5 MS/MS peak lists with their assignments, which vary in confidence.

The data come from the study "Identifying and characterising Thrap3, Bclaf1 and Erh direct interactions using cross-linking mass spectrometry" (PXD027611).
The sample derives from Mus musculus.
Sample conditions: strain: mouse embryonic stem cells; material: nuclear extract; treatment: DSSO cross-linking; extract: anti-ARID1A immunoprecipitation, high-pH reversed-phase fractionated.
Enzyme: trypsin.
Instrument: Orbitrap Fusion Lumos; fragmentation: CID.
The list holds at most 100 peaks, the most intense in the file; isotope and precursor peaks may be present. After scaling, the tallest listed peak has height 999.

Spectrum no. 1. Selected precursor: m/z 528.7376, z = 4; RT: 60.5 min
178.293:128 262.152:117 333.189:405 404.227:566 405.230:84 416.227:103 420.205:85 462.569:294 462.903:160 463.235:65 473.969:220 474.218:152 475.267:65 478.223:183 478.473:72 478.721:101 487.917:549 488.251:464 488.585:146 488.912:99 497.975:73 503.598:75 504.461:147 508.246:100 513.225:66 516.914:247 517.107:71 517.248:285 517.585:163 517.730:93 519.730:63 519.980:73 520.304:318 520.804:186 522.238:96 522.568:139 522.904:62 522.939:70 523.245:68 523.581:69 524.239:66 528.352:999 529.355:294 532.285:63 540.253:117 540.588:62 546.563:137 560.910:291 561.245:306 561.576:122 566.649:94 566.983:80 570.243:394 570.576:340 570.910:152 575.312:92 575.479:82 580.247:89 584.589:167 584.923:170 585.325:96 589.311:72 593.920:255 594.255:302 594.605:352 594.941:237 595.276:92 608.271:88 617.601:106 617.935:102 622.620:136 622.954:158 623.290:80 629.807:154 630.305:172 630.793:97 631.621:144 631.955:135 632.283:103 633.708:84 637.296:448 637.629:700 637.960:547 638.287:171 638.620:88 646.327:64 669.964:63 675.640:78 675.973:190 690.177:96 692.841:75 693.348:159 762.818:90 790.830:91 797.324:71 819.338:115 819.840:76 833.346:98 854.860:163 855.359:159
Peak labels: none
Match: no peptide assigned

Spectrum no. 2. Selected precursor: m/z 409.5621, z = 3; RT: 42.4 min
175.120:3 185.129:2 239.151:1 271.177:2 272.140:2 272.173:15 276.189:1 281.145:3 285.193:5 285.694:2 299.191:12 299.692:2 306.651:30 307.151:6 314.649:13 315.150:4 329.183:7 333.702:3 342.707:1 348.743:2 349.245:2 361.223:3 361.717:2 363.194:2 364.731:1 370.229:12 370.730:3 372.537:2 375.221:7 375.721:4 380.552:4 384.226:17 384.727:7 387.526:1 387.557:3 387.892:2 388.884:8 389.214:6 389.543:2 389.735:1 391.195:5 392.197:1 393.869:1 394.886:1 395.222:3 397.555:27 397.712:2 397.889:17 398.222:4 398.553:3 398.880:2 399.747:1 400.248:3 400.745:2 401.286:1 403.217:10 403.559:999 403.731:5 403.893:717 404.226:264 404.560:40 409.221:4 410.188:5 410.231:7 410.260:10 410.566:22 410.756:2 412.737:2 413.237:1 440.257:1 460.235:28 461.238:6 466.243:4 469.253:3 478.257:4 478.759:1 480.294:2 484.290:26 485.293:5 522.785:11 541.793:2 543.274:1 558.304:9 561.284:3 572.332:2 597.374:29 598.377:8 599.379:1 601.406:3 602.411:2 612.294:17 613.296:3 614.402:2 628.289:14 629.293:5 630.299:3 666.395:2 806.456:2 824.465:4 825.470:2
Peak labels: prec-H2O³⁺ = 403.559 | prec-H2O³⁺ isotope = 403.893 | prec-H2O³⁺ 2nd isotope = 404.226 | prec-H2O³⁺ 3rd isotope = 404.560 | y6-H2O²⁺ = 306.651 | b5 = 597.374 | y4 = 460.235 | b4 = 484.290 | b7²⁺ = 384.226 | y6-H2O = 612.294 | y2 = 272.173 | b5²⁺ = 299.191 | y3 = 403.217 | b5 isotope = 598.377 | b7²⁺ isotope = 384.727 | b7-H2O²⁺ = 375.221 | y4 isotope = 461.238 | y6-H2O²⁺ isotope = 307.151 | b4 isotope = 485.293 | b8-H2O²⁺ = 403.731 | b8 = 824.465 | b7-H2O²⁺ isotope = 375.721 | b9²⁺ = 478.257 | y6-H2O isotope = 613.296 | b6²⁺ = 333.702 | y5 = 561.284 | b9-H2O²⁺ = 469.253 | y5²⁺ = 281.145 | y1 = 175.120 | y7-H2O²⁺ = 363.194 | b5²⁺ isotope = 299.692 | b6 = 666.395 | y5-H2O²⁺ = 272.140 | b8²⁺ = 412.737 | b8-H2O = 806.456 | b8 isotope = 825.470 | b8²⁺ isotope = 413.237 | b5 2nd isotope = 599.379 | y5-H2O = 543.274 | b9²⁺ isotope = 478.759 | b2-NH3 = 239.151
Match: VRVELS(-18.01)TGMPR
Posterior probability: 30%
Not ruled out: VRVELST(-18.01)GMPR [10%]

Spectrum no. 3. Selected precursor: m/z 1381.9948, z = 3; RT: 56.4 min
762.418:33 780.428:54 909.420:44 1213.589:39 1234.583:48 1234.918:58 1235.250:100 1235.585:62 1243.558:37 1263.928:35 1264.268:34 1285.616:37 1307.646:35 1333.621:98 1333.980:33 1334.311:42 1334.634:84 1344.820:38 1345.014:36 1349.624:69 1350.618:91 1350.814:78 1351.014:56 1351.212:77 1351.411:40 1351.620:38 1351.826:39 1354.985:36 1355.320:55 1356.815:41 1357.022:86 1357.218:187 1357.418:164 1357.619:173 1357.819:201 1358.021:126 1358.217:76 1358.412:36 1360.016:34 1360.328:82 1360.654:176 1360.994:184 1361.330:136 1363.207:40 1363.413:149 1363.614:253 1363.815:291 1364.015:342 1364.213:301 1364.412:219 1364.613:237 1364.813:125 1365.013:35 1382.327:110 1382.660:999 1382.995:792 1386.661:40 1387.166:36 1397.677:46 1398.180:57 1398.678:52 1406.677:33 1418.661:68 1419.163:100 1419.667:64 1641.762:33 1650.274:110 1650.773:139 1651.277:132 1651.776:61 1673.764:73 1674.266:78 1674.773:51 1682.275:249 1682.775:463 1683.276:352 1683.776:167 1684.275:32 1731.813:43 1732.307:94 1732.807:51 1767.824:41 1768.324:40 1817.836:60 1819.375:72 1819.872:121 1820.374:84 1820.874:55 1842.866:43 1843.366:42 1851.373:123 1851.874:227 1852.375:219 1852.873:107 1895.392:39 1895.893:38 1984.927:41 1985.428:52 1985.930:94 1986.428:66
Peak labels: y31²⁺ isotope = 1682.775 | y31²⁺ 2nd isotope = 1683.276 | y31²⁺ = 1682.275 | y35²⁺ isotope = 1851.874 | y35²⁺ 2nd isotope = 1852.375 | prec-CH4SO³⁺ 2nd isotope = 1360.994 | prec-CH4SO³⁺ isotope = 1360.654 | y31²⁺ 3rd isotope = 1683.776 | y31-CH4SO²⁺ isotope = 1650.773 | prec-CH4SO³⁺ 3rd isotope = 1361.330 | y31-CH4SO²⁺ 2nd isotope = 1651.277 | y35²⁺ = 1851.373 | y35-CH4SO²⁺ isotope = 1819.872 | y31-CH4SO²⁺ = 1650.274 | y35²⁺ 3rd isotope = 1852.873 | y26²⁺ isotope = 1419.163 | y12 = 1333.621 | b39²⁺ 2nd isotope = 1985.930 | y32²⁺ isotope = 1732.307 | y35-CH4SO²⁺ 2nd isotope = 1820.374 | y12 isotope = 1334.634 | prec-CH4SO³⁺ = 1360.328 | y31-NH3²⁺ isotope = 1674.266 | y31-NH3²⁺ = 1673.764 | y35-CH4SO²⁺ = 1819.375 | y26²⁺ = 1418.661 | b39²⁺ 3rd isotope = 1986.428 | y26²⁺ 2nd isotope = 1419.667 | y31-CH4SO²⁺ 3rd isotope = 1651.776 | y16 = 1817.836 | y35-CH4SO²⁺ 3rd isotope = 1820.874 | b9 = 780.428 | b39²⁺ isotope = 1985.428 | y32²⁺ 2nd isotope = 1732.807 | y31-NH3²⁺ 2nd isotope = 1674.773 | y16²⁺ = 909.420 | y32²⁺ = 1731.813 | b39²⁺ = 1984.927 | y26-CH4SO²⁺ = 1386.661 | y23²⁺ = 1243.558 | y26-CH4SO²⁺ isotope = 1387.166 | b14 = 1307.646 | b9-H2O = 762.418
Match: SGPLSPAAVPGNQMPPRPPSGQSDSIM(+15.99)HPSMNQSSIAQDR via the M+1 peak
Posterior probability: 45%
Not ruled out: SGPLSPAAVPGNQMPPRPPSGQSDSIMHPSM(+15.99)NQSSIAQDR via the M+1 peak [45%]

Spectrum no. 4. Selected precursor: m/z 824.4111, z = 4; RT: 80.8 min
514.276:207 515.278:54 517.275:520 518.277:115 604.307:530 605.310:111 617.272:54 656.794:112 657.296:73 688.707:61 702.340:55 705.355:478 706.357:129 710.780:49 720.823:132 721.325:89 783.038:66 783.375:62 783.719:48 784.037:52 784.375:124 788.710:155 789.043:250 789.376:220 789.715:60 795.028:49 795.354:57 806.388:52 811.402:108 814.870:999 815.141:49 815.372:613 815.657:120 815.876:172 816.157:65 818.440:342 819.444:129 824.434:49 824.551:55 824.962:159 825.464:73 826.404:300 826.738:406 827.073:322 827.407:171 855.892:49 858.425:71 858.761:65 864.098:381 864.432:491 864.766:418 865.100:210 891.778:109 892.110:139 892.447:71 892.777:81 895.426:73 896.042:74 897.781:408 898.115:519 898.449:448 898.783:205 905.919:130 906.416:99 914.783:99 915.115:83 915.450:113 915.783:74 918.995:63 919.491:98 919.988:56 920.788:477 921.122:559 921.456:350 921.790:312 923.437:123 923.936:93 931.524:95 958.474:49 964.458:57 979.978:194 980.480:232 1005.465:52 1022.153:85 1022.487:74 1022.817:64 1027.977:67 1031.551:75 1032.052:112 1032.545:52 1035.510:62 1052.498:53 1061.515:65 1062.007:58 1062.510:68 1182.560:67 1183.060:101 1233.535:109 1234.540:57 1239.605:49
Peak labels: none
Match: no peptide assigned

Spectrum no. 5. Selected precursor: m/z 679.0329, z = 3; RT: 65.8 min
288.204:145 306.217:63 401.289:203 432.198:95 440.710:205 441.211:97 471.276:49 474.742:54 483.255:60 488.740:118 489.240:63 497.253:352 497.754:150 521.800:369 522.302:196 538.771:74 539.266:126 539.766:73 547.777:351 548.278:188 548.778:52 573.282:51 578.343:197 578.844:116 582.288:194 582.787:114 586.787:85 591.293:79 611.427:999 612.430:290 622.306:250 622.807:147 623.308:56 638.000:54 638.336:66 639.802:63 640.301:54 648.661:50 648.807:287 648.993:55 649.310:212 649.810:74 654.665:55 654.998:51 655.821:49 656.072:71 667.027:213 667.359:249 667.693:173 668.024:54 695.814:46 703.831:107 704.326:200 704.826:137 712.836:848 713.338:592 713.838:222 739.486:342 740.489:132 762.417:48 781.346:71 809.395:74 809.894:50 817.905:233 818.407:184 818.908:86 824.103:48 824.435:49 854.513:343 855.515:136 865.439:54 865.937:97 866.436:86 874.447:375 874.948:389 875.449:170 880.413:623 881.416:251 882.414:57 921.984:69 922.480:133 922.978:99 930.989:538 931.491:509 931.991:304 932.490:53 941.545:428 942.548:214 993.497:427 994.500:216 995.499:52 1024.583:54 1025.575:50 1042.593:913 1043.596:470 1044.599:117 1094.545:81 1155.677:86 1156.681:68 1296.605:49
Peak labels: y5 = 611.427 | y9 = 1042.593 | b13²⁺ = 712.836 | b8 = 880.413 | b13²⁺ isotope = 713.338 | b17²⁺ = 930.989 | b17²⁺ isotope = 931.491 | y9 isotope = 1043.596 | y8 = 941.545 | b9 = 993.497 | b16²⁺ isotope = 874.948 | b16²⁺ = 874.447 | y9²⁺ = 521.800 | b9²⁺ = 497.253 | b10²⁺ = 547.777 | y7 = 854.513 | y6 = 739.486 | b17²⁺ 2nd isotope = 931.991 | y5 isotope = 612.430 | b12²⁺ = 648.807 | b8 isotope = 881.416 | b15²⁺ = 817.905 | b13²⁺ 2nd isotope = 713.838 | b9 isotope = 994.500 | y8 isotope = 942.548 | b12²⁺ isotope = 649.310 | b8²⁺ = 440.710 | y3 = 401.289 | b13-NH3²⁺ = 704.326 | y10²⁺ = 578.343 | y9²⁺ isotope = 522.302 | b11-H2O²⁺ = 582.288 | b10²⁺ isotope = 548.278 | b15²⁺ isotope = 818.407 | b16²⁺ 2nd isotope = 875.449 | b9²⁺ isotope = 497.754 | y2 = 288.204 | b13-NH3²⁺ isotope = 704.826 | y7 isotope = 855.515 | b17-NH3²⁺ = 922.480 | y6 isotope = 740.489 | b10-NH3²⁺ = 539.266 | b9-NH3²⁺ = 488.740 | y9 2nd isotope = 1044.599 | y10²⁺ isotope = 578.844 | b11-H2O²⁺ isotope = 582.787 | b13-H2O²⁺ = 703.831 | b17-NH3²⁺ isotope = 922.978 | b16-NH3²⁺ = 865.937 | b8²⁺ isotope = 441.211 | b8-NH3²⁺ = 432.198 | y10 = 1155.677 | b16-NH3²⁺ isotope = 866.436 | b15²⁺ 2nd isotope = 818.908 | b10 = 1094.545 | b11²⁺ = 591.293 | b12²⁺ 2nd isotope = 649.810 | b15-NH3²⁺ = 809.395 | b10-H2O²⁺ = 538.771 | b10-NH3²⁺ isotope = 539.766 | b7 = 781.346 | b17-H2O²⁺ = 921.984 | y10 isotope = 1156.681 | b12-H2O²⁺ = 639.802 | y5²⁺ = 306.217 | b9-NH3²⁺ isotope = 489.240 | b8 2nd isotope = 882.414 | b16-H2O²⁺ = 865.439 | y9-H2O = 1024.583 | b12-H2O²⁺ isotope = 640.301 | b17²⁺ 3rd isotope = 932.490 | b10²⁺ 2nd isotope = 548.778 | b9 2nd isotope = 995.499 | b15-NH3²⁺ isotope = 809.894 | b12 = 1296.605 | y8²⁺ = 471.276
Match: NLHMNGNVITSDQPILLR
Posterior probability: 99%
Not ruled out: none found